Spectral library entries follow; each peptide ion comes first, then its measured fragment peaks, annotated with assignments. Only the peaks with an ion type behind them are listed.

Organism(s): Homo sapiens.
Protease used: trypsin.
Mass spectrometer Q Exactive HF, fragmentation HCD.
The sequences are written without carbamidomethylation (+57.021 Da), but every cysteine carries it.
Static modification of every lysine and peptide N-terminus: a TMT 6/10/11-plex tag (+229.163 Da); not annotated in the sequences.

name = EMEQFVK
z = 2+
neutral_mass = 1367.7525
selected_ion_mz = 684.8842
# ProductMz,relative abundance,annotation
120.08,7,F immonium
230.17,100,tag ion
240.10,3,int(EQ-H2O)
258.11,3,int(EQ)
261.09,4,int(ME)
331.22,29,a1
359.21,55,b1
376.28,49,y1
389.15,8,int(MEQ)
405.18,2,int(EQF)
462.26,10,a2
475.34,23,y2
490.25,22,b2
536.22,2,int(MEQF)
591.30,15,a3
619.30,41,b3
622.41,18,y3
675.88,3,p-H2O++
719.36,15,a4
732.46,2,y4-H2O
733.44,6,y4-NH3
747.35,50,b4
750.47,13,y4
866.43,20,a5
879.51,8,y5
894.42,35,b5
965.50,3,a6
993.49,11,b6
1010.55,11,y6
$$$$
Posterior probability: 99%

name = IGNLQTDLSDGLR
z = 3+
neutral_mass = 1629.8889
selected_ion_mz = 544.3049
# ProductMz,relative abundance,annotation
112.09,2,R-NH3 immonium
143.12,5,int(GL-CO)
158.09,9,y1-NH3
171.11,2,int(GL)
175.12,25,y1
183.11,3,int(LS-H2O)
189.09,2,int(TD-CO)
201.12,6,int(LS)
203.07,2,int(SD)
217.08,3,int(TD)
230.17,22,tag ion
260.09,4,int(SDG)
271.18,4,y2-NH3
315.26,7,a1
328.20,4,y3-NH3
343.25,15,b1
345.22,49,y3
373.17,2,int(LSDG)
400.28,20,b2
443.22,3,y4-NH3
460.25,6,y4
486.32,20,a3
514.32,100,b3
547.28,21,y5
599.41,17,a4
627.40,17,b4
642.36,2,y6-H2O
660.37,23,y6
755.46,5,b5
775.39,9,y7
876.44,11,y8
971.54,3,b7
$$$$
Posterior probability: 99%

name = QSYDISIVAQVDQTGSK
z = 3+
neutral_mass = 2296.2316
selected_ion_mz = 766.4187
# ProductMz,relative abundance,annotation
136.08,7,Y immonium
143.12,5,int(VA-CO)
171.11,10,int(VA)
173.13,4,int(IS-CO)
183.11,10,int(IS-H2O)
200.10,16,int(AQ)
201.12,6,int(IS)
215.10,3,int(VD)
230.17,46,tag ion
244.09,5,int(DQ)
299.17,8,int(VAQ)
330.23,3,a1
343.16,3,int(QVD)
358.23,11,b1
376.28,33,y1
445.26,12,b2
463.31,18,y2
502.32,3,y3-H2O
520.33,61,y3
580.33,4,a3
590.31,3,b3-H2O
608.32,14,b3
621.38,34,y4
723.35,100,b4
731.42,5,y5-H2O
732.41,19,y5-NH3
749.44,17,y5
808.44,3,a5
836.44,35,b5
846.45,5,y6-H2O
864.46,34,y6
895.47,5,a6
905.46,90,b6-H2O
923.47,79,b6
963.53,11,y7
1008.56,9,a7
1018.54,21,b7-H2O
1036.55,35,b7
1074.57,4,y8-NH3
1135.62,12,b8
1162.62,3,y9
1206.66,7,b9
$$$$
Posterior probability: 99%

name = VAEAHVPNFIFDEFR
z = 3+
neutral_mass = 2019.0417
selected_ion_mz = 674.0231
# ProductMz,relative abundance,annotation
110.07,100,H immonium
120.08,20,F immonium
158.09,6,y1-NH3
175.12,14,y1
184.11,5,int(PN-CO)
209.10,3,int(AH)
212.10,28,int(PN)
230.17,28,tag ion
245.08,4,int(DE)
301.24,5,a1
305.16,3,y2-NH3
322.19,17,y2
329.24,11,b1
359.17,18,int(PNF)
369.21,10,b5++
392.15,3,int(FDE)
400.28,11,b2
433.22,3,y3-H2O
451.23,17,y3
501.32,7,a3
529.32,62,b3
566.26,4,y4
572.36,12,a4
600.36,91,b4
709.42,12,a5
713.33,10,y5
737.41,17,b5
826.41,6,y6
973.48,7,y7
1087.52,8,y8
1184.57,19,y9
$$$$
Posterior probability: 99%

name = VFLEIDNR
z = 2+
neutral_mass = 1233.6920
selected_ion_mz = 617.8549
# ProductMz,relative abundance,annotation
112.09,7,R-NH3 immonium
120.08,24,F immonium
158.09,11,y1-NH3
175.12,28,y1
230.17,100,tag ion
272.14,37,y2-NH3
289.16,80,y2
301.24,18,a1
329.24,22,b1
390.20,7,int(FLE)
448.31,4,a2
476.31,23,b2
517.27,6,y4
589.39,15,b3
718.43,20,b4
906.47,6,y7
946.55,6,b6
$$$$
Posterior probability: 99%